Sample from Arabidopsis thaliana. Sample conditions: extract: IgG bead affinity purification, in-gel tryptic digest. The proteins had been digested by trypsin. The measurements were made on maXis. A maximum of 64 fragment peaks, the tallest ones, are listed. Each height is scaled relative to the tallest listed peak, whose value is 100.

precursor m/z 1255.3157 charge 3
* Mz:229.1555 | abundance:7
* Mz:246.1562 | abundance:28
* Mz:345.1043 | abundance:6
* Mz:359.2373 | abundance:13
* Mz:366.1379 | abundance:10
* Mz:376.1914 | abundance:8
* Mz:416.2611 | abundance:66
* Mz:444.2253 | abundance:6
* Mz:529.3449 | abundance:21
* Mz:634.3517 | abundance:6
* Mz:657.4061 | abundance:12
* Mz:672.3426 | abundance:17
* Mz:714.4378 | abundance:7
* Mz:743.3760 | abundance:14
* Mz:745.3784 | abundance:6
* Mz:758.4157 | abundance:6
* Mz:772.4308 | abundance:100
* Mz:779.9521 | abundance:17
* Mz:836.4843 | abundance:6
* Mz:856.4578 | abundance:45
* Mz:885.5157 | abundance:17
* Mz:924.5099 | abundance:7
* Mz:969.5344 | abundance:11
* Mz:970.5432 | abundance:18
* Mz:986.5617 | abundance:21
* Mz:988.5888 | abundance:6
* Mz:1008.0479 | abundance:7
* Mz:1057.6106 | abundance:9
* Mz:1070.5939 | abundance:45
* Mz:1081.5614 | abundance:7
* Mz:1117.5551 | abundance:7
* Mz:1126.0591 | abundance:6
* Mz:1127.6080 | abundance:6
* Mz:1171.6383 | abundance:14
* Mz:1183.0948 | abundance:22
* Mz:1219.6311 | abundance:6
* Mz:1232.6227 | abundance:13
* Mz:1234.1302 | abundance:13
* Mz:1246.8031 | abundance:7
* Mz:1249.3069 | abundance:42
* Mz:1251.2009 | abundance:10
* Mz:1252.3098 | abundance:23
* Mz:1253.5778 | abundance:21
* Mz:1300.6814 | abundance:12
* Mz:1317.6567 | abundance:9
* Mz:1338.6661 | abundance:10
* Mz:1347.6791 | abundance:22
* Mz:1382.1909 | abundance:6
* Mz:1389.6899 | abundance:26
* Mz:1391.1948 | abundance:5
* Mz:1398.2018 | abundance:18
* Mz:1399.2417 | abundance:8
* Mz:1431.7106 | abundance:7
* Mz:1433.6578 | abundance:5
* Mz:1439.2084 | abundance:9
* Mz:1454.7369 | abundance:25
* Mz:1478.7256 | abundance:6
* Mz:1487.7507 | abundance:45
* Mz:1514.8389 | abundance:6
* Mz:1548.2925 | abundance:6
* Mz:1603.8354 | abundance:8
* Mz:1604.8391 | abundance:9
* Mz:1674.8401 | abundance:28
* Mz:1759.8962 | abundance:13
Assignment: AMLQDIAILTGAEYLAMDMSLLVENATIDQLGIAR - secure
Modified residues: none
Molecular formula: C164H275N41O53S3
Calculated mass: 3762.9246 Da
Share of listed intensity explained: 61%
Bonds covered: 19 of 34
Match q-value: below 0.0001
Neutral mass: 3762.925 Da
Order not fixed by the main ion series: A1-Q4, D5-I6, A12-L15, A16-V23, A34-R35
Fragment assignments: 772.43 = y7; 416.26 = y4; 856.46 = b8; 1070.59 = b10; 1249.31 = prec-H2O+++; 246.16 = y2; 1389.69 = y26-NH3++; 1454.74 = y27++; 1347.68 = y25++; 986.56 = y9; 529.34 = y5; 1398.20 = y26++; 672.34 = b6; 885.52 = y8; 743.38 = b7; 1171.64 = y11; 359.24 = y3; 1300.68 = y12; 657.41 = y6; 969.53 = b9; 1338.67 = y25-H2O++; 1604.84 = b15 iso1; 1057.61 = y10; 1603.84 = b15; 1127.61 = b11; 444.23 = b4